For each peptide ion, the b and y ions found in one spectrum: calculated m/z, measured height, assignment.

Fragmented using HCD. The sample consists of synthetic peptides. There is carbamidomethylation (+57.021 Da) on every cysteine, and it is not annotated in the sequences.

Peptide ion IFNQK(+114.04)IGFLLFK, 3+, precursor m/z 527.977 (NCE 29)
add_peak(147.113, 12) [y1] add_peak(261.160, 20) [b2] add_peak(294.181, 29) [y2] add_peak(373.203, 6) [b5^2] add_peak(407.265, 13) [y3]
add_peak(503.261, 9) [b4] add_peak(520.349, 12) [y4] add_peak(604.364, 8) [y9^2] add_peak(661.385, 24) [y10^2] add_peak(667.418, 13) [y5]
add_peak(724.439, 100) [y6] add_peak(734.919, 25) [y11^2] add_peak(745.399, 19) [b5] add_peak(837.523, 35) [y7] add_peak(1079.661, 7) [y8]
add_peak(1175.657, 4) [b9]

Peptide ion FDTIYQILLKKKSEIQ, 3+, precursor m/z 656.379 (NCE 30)
add_peak(147.076, 29) [y1] add_peak(260.160, 9) [y2] add_peak(263.103, 64) [b2] add_peak(364.150, 28) [b3] add_peak(430.764, 1) [y7^2]
add_peak(476.235, 2) [y4] add_peak(477.234, 2) [b4] add_peak(487.306, 3) [y8^2] add_peak(543.848, 3) [y9^2] add_peak(600.390, 7) [y10^2]
add_peak(604.330, 6) [y5] add_peak(664.419, 14) [y11^2] add_peak(732.425, 12) [y6] add_peak(745.951, 100) [y12^2] add_peak(746.450, 75) [b12^2]
add_peak(802.493, 32) [y13^2] add_peak(853.017, 77) [y14^2] add_peak(860.520, 10) [y7] add_peak(910.530, 40) [y15^2] add_peak(911.030, 43) [b15^2]
add_peak(973.604, 9) [y8] add_peak(1086.688, 8) [y9] add_peak(1199.772, 5) [y10] add_peak(1327.831, 2) [y11]

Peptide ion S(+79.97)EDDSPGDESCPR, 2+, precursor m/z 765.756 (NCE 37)
add_peak(175.119, 3) [y1] add_peak(272.172, 13) [y2] add_peak(432.202, 6) [y3] add_peak(459.193, 20) [y8^2] add_peak(502.709, 2) [y9^2]
add_peak(519.234, 18) [y4] add_peak(648.277, 27) [y5] add_peak(763.304, 9) [y6] add_peak(820.325, 26) [y7] add_peak(917.378, 100) [y8]
add_peak(1004.410, 24) [y9] add_peak(1119.437, 12) [y10] add_peak(1234.464, 5) [y11]

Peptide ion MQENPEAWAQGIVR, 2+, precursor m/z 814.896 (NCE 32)
add_peak(175.119, 10) [y1] add_peak(260.106, 39) [b2] add_peak(274.187, 6) [y2] add_peak(389.149, 14) [b3] add_peak(444.293, 10) [y4]
add_peak(503.192, 6) [b4] add_peak(563.804, 8) [y10^2] add_peak(572.352, 10) [y5] add_peak(643.389, 28) [y6] add_peak(800.324, 1) [b7]
add_peak(829.468, 35) [y7] add_peak(900.505, 30) [y8] add_peak(1029.548, 12) [y9] add_peak(1126.600, 100) [y10] add_peak(1240.643, 26) [y11]
add_peak(1369.686, 33) [y12]

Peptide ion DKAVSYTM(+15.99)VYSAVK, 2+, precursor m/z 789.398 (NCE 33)
add_peak(147.113, 35) [y1] add_peak(244.129, 77) [b2] add_peak(246.181, 24) [y2] add_peak(315.166, 100) [b3] add_peak(317.218, 16) [y3]
add_peak(383.193, 6) [b7^2] add_peak(404.250, 36) [y4] add_peak(414.235, 55) [b4] add_peak(456.710, 2) [b8^2] add_peak(501.267, 9) [b5]
add_peak(567.314, 39) [y5] add_peak(664.330, 7) [b6] add_peak(666.382, 13) [y6] add_peak(731.884, 8) [y13^2] add_peak(765.378, 3) [b7]
add_peak(813.417, 11) [y7] add_peak(912.413, 6) [b8] add_peak(914.465, 19) [y8] add_peak(1011.482, 7) [b9] add_peak(1077.529, 15) [y9]
add_peak(1164.561, 59) [y10] add_peak(1174.545, 3) [b10] add_peak(1263.629, 21) [y11] add_peak(1332.614, 6) [b12] add_peak(1334.666, 21) [y12]
add_peak(1431.682, 2) [b13]

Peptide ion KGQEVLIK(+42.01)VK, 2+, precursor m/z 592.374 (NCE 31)
add_peak(147.113, 55) [y1] add_peak(186.124, 13) [b2] add_peak(246.181, 45) [y2] add_peak(314.182, 11) [b3] add_peak(416.287, 63) [y3]
add_peak(443.225, 8) [b4] add_peak(469.787, 15) [b8^2] add_peak(499.816, 3) [y8^2] add_peak(529.371, 36) [y4] add_peak(542.293, 23) [b5]
add_peak(642.455, 46) [y5] add_peak(655.377, 28) [b6] add_peak(741.523, 39) [y6] add_peak(768.461, 52) [b7] add_peak(870.566, 37) [y7]
add_peak(938.567, 55) [b8] add_peak(998.624, 16) [y8] add_peak(1037.635, 30) [b9] add_peak(1055.646, 100) [y9]

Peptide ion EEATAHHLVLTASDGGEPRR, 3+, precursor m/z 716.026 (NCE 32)
add_peak(175.119, 39) [y1] add_peak(214.640, 52) [y3^2] add_peak(259.092, 17) [b2] add_peak(336.183, 100) [y6^2] add_peak(428.273, 17) [y3]
add_peak(579.797, 13) [y11^2] add_peak(629.331, 30) [y12^2] add_peak(639.273, 17) [b6] add_peak(671.358, 30) [y6] add_peak(685.873, 70) [y13^2]
add_peak(754.402, 100) [y14^2] add_peak(776.332, 13) [b7] add_peak(822.932, 70) [y15^2] add_peak(858.450, 48) [y16^2] add_peak(908.974, 26) [y17^2]
add_peak(944.493, 30) [y18^2] add_peak(988.485, 13) [b9] add_peak(1101.569, 13) [b10] add_peak(1475.713, 13) [b14]

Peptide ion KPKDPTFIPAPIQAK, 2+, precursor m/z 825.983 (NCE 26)
add_peak(147.113, 10) [y1] add_peak(218.150, 19) [y2] add_peak(226.155, 23) [b2] add_peak(346.208, 20) [y3] add_peak(354.250, 18) [b3]
add_peak(469.277, 64) [b4] add_peak(556.345, 29) [y5] add_peak(713.409, 53) [y13^2] add_peak(717.411, 25) [b13^2] add_peak(724.435, 75) [y7]
add_peak(752.930, 32) [b14^2] add_peak(761.935, 77) [y14^2] add_peak(814.446, 14) [b7] add_peak(837.519, 13) [y8] add_peak(927.530, 51) [b8]
add_peak(1095.620, 38) [b10] add_peak(1182.688, 100) [y11] add_peak(1297.715, 25) [y12] add_peak(1305.757, 15) [b12] add_peak(1425.810, 10) [y13]
add_peak(1504.852, 7) [b14]

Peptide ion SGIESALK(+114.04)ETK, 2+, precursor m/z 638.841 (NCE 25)
add_peak(145.061, 2) [b2] add_peak(147.113, 10) [y1] add_peak(248.160, 15) [y2] add_peak(258.145, 35) [b3] add_peak(377.203, 15) [y3]
add_peak(387.187, 25) [b4] add_peak(474.219, 7) [b5] add_peak(510.272, 16) [y8^2] add_peak(545.257, 12) [b6] add_peak(566.814, 24) [y9^2]
add_peak(595.325, 11) [y10^2] add_peak(619.341, 33) [y4] add_peak(658.341, 9) [b7] add_peak(732.425, 40) [y5] add_peak(803.462, 34) [y6]
add_peak(890.494, 100) [y7] add_peak(900.479, 12) [b8] add_peak(1019.537, 93) [y8] add_peak(1029.521, 8) [b9] add_peak(1130.569, 13) [b10]
add_peak(1132.621, 2) [y9]